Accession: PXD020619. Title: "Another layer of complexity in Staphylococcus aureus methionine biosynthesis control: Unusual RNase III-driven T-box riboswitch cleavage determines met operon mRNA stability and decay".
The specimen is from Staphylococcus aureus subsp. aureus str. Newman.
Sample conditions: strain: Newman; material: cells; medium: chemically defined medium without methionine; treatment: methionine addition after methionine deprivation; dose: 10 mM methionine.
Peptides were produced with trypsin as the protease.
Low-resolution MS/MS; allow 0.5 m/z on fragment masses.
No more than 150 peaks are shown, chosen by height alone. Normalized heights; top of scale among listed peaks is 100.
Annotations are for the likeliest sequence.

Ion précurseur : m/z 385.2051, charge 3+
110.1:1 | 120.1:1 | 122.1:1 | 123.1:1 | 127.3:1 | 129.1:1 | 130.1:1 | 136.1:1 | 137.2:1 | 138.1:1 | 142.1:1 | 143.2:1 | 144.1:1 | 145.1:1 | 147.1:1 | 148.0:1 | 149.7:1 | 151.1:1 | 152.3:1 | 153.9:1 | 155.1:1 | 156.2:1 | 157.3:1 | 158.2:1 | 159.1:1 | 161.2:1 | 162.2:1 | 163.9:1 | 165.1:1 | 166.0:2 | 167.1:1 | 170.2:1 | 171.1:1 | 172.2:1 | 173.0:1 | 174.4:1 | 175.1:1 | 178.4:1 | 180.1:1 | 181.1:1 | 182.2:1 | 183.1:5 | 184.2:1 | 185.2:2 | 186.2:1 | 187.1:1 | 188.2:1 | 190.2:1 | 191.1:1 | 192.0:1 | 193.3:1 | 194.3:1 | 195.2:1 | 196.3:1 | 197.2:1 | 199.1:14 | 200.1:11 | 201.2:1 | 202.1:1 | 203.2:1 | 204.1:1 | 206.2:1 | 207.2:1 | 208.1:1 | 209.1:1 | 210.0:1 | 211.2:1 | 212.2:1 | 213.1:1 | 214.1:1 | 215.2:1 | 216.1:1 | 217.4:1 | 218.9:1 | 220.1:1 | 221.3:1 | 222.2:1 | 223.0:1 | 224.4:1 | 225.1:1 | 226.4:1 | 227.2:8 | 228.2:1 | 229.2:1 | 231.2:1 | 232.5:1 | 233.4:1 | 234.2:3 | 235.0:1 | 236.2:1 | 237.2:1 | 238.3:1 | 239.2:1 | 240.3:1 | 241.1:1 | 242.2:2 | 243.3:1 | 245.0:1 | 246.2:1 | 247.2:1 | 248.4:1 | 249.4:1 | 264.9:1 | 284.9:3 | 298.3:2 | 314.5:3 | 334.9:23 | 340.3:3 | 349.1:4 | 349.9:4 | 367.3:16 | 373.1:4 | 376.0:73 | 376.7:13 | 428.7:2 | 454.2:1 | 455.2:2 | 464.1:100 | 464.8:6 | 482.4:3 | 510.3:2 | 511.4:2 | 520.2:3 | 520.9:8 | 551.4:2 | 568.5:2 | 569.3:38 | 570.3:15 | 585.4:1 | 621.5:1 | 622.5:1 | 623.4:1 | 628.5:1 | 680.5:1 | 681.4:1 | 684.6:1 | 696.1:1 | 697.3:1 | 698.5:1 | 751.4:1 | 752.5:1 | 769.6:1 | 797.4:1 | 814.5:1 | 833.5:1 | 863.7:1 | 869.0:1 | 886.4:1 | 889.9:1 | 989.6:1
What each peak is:
199.1 a2
227.2 b2
367.3 b4-18
428.7 y7^2+
455.2 y8-18^2+
464.1 y8^2+
520.9 y9^2+
Potential peptides:
  LIASSMDDR[Label:13C(6)15N(4)]K[Label:13C(6)15N(2)]: very high
Modified residues: a heavy SILAC label on R9 and a heavy SILAC label on K10
Formula: C34[13C]12H82N8[15N]6O17S
Theoretical neutral mass: 1152.5928 Da
Backbone bonds with an ion: 3 of 9
From protein: DUF4393 domain-containing protein (NWMN_0274, A0A0H3KFS4)
Location: 100-109
Taxon: Staphylococcus aureus
Observed mass: 1152.593 Da
Residues whose order the peaks leave open: S4-K10